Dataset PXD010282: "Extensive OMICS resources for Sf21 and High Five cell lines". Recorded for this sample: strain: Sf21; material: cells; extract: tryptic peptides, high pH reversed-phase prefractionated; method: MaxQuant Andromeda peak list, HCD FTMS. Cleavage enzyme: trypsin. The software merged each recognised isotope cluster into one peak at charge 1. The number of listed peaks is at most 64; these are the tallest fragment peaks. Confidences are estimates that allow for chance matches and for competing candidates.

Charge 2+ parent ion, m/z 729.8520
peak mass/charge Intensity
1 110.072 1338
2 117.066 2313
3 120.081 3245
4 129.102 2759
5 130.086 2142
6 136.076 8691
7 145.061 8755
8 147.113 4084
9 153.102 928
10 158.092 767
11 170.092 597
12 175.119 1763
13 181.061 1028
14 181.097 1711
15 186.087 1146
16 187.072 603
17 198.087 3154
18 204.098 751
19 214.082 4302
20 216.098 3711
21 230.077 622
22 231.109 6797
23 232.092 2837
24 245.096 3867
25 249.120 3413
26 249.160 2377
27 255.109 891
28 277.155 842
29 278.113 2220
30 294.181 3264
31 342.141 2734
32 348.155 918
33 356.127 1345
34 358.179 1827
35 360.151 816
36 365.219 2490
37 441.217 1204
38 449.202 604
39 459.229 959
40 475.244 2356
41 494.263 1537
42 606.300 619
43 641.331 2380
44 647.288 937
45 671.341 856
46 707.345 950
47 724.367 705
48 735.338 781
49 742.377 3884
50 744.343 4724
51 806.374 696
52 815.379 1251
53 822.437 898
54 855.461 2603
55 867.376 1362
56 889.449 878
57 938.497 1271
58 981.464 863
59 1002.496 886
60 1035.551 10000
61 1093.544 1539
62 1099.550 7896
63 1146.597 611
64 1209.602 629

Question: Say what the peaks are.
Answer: 147.113 = y1+, 294.181 = y2+, 365.219 = y3+, 494.263 = y4+, 641.331 = y5+, 742.377 = y6+, 855.461 = y7+, 1002.496 = y8+, 1099.550 = y9+, 145.061 = b2+, 232.092 = b3+, 360.151 = b4+, 129.102 = y1-H2O+, 130.086 = y1-NH3+, 277.155 = y2-NH3+, 724.367 = y6-H2O+, 938.497 = y8-CH4SO+, 1035.551 = y9-CH4SO+, 1209.602 = y10-H2O+, 214.082 = b3-H2O+, 342.141 = b4-H2O+, 117.066 = a2+, 204.098 = a3+, 198.087 = int(SQ-H2O), 216.098 = int(SQ), 245.096 = int(PM[Oxidation]), 348.155 = int(FEA), 358.179 = int(PM[Oxidation]L), 449.202 = int(TFEA), 459.229 = int(PM[Oxidation]LT), 606.300 = int(PM[Oxidation]LTF), 735.338 = int(PM[Oxidation]LTFE), 120.081 = imm F

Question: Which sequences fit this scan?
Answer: SGSQPM[Oxidation]LTFEAFK - 99%

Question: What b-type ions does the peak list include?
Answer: b2, b3 and b4.

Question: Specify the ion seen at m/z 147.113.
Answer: m/z 147.113, ion y1+, the last residue (K), charge 1+.